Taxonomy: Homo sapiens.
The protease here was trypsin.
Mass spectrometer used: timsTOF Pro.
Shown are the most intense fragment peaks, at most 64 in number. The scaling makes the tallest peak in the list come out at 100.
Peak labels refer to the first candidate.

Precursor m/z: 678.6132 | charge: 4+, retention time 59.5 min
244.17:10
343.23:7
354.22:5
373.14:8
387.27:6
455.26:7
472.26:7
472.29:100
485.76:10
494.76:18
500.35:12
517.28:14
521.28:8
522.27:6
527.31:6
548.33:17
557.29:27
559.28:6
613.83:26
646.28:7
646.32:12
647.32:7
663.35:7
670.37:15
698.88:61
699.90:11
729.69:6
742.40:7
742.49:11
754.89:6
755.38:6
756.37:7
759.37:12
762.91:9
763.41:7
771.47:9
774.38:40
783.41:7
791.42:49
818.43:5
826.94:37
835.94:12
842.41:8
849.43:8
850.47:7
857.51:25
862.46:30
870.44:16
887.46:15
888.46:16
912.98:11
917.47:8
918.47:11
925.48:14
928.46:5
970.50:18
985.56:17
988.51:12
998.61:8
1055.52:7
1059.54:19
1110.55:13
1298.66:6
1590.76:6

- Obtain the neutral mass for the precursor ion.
  Multiplying (m/z − 1.00728) by 4 gives a neutral mass of 2710.424 Da.

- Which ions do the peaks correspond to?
  y(4): 472.29
y(8): 870.44
y(10)(2+) +SR: 557.29
y(11)(2+) +L: 613.83
y(12)(2+) +I: 670.37
y(13)(2+) +G: 698.88
y(14)(2+) +Q: 762.91
y(15)(2+) +G: 791.42
y(16)(2+) +A: 826.94
y(17)(2+) +A: 862.46
y(18)(2+) +T: 912.98
b(3) +KPQ: 354.22
b(4) +Y: 517.28
b(5) +E: 646.32
b(6) +Q: 774.38
b(7) +L: 887.46
b(8) +T: 988.51
b(8)(2+): 494.76
b(9) +A: 1059.54
y(4)-NH3: 455.26
y(7)-H2O: 755.38
y(16)-NH3(2+): 818.43
b(6)-H2O: 756.37
b(8)-H2O: 970.50
b(8)-H2O(2+): 485.76
b(9)-H2O(2+): 521.28
b(12)-NH3: 1298.66
internal PQYEQ: 646.28
internal PQYEQL: 759.37
b(7) isotope: 888.46

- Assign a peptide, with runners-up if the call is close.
  KPQYEQLTAAGQGILSRPGEDPSLR, very high, 99%

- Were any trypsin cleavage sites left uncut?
  Missed cleavages: none.